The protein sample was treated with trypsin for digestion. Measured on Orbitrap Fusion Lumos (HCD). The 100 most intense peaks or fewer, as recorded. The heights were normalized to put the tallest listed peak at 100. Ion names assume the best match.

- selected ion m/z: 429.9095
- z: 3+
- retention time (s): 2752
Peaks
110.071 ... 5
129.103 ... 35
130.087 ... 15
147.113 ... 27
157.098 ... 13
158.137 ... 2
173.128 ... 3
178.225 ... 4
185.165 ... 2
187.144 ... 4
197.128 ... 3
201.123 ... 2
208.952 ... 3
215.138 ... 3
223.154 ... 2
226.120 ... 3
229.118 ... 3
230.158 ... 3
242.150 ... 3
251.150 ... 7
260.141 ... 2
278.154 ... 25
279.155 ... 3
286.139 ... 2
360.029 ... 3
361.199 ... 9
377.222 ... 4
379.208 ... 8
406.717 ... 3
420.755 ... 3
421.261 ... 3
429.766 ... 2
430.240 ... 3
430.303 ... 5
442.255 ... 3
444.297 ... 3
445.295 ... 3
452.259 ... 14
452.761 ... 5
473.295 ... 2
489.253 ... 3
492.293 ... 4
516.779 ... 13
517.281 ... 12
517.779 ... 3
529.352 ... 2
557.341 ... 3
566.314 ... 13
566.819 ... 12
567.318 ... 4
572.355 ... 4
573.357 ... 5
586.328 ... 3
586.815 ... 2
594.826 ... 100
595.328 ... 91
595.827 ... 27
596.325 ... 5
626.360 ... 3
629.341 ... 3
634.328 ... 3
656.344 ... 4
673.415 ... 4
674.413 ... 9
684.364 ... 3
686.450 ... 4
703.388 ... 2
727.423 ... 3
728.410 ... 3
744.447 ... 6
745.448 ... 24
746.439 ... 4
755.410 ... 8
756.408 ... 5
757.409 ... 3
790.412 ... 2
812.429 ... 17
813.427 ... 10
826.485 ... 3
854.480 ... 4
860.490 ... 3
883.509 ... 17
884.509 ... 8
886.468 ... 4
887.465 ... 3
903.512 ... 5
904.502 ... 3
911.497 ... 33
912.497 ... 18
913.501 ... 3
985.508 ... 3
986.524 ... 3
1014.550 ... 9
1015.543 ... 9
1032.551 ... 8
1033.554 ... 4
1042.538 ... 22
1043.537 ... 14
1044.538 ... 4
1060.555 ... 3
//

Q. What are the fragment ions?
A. 147.113 = y1+ | 278.154 = y2+ | 377.222 = y3+ | 634.328 = y5+ | 903.512 = y7+ | 452.259 = y7++ | 1032.551 = y8+ | 516.779 = y8++ | 566.314 = y9++ | 594.826 = y10++ | 157.098 = b2+ | 911.497 = b8+ | 130.087 = y1-NH3+ | 1014.550 = y8-H2O+ | 129.103 = a2+ | 201.123 = internal VE-CO | 229.118 = internal VE | 286.139 = internal GVE | 279.155 = y2+ isotope | 452.761 = y7++ isotope | 517.281 = y8++ isotope | 517.779 = y8++ 2nd isotope | 566.819 = y9++ isotope | 567.318 = y9++ 2nd isotope | 595.328 = y10++ isotope | 595.827 = y10++ 2nd isotope | 596.325 = y10++ 3rd isotope | 912.497 = b8+ isotope | 913.501 = b8+ 2nd isotope | 1033.554 = y8+ isotope

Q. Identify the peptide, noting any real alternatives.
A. VGVELREQVMK
Conf.: confident, 99%

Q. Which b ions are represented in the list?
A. b2 and b8.

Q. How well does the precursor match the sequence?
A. Using the theoretical m/z of 429.9078, one obtains an error of +3.9 ppm.